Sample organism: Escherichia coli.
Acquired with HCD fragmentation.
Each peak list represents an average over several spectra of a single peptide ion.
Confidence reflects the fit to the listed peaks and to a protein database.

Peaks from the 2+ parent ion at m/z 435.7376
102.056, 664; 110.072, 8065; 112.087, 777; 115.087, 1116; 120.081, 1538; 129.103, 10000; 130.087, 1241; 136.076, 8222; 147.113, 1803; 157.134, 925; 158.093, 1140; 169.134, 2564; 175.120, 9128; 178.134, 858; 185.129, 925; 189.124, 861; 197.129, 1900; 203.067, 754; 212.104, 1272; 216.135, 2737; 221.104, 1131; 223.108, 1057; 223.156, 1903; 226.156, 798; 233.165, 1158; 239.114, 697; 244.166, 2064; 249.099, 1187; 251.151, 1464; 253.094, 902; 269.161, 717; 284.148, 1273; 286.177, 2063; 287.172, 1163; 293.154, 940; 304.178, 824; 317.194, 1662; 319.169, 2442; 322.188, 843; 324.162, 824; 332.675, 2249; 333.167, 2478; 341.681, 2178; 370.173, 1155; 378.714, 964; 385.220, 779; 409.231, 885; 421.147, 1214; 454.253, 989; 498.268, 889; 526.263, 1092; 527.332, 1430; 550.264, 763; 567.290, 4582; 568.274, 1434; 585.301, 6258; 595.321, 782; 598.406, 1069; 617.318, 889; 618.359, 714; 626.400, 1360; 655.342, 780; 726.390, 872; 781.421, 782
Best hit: SKAPNSPVA
Posterior probability: 99%
Mods: none
Matched intensity: 28%
Bonds covered: 6 of 8
Species: Escherichia coli
Residues the ladder does not order: S1-K2, P4-N5
Fragment matches: 189.124 (y2), 216.135 (b2), 269.161 (b3-H2O), 284.148 (b6-H2O++), 286.177 (y3), 287.172 (b3), 293.154 (b6++), 332.675 (b7-H2O++), 333.167 (b7-NH3++), 341.681 (b7++), 370.173 (internal APNS), 498.268 (b5), 567.290 (b6-H2O), 568.274 (b6-NH3), 585.301 (b6), 655.342 (y7), 781.421 (b8)